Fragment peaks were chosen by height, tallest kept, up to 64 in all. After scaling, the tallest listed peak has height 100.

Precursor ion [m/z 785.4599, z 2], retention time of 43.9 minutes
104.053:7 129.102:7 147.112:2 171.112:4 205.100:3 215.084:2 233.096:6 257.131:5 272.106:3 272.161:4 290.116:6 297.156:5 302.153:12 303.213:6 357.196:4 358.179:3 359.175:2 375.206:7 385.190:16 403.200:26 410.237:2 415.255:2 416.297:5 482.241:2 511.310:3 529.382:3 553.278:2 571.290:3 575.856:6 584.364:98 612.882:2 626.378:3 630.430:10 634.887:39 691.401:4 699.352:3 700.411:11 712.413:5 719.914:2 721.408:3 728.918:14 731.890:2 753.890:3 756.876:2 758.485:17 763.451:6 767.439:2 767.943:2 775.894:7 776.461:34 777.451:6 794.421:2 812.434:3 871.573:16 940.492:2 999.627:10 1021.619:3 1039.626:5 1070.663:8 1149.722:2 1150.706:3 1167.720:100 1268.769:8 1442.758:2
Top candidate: LGMTPAQIQTLLRK (prob. 99%)
Elemental formula: C69H124N20O19S
Bond coverage: 13 of 13
Order not shown by the fragments: none
Labelled peaks:
104.053 → Imm-M
129.102 → y1-H2O
147.112 → y1
171.112 → b2
205.100 → int MT-CO
215.084 → int MT-H2O
233.096 → int MT
272.106 → int GMT-H2O
290.116 → int GMT
297.156 → int PAQ
302.153 → b3
303.213 → y2
375.206 → a4
385.190 → b4-H2O
403.200 → b4
410.237 → int PAQI
416.297 → y3
482.241 → b5-H2O
529.382 → y4
553.278 → b6-H2O
571.290 → b6
575.856 → y10-NH3++
584.364 → y10++
626.378 → y11-NH3++
630.430 → y5
634.887 → y11++
691.401 → y12-H2O++
699.352 → b7
700.411 → y12++
712.413 → b13++
719.914 → y13-H2O++
728.918 → y13++
758.485 → y6
776.461 → precursor-H2O++
794.421 → b8-H2O
812.434 → b8
871.573 → y7
940.492 → b9
999.627 → y8
1070.663 → y9
1167.720 → y10
1268.769 → y11

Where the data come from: Recorded for this sample: run type: standard. Peptide fragmentation: HCD. These are synthetic peptides, not a digest.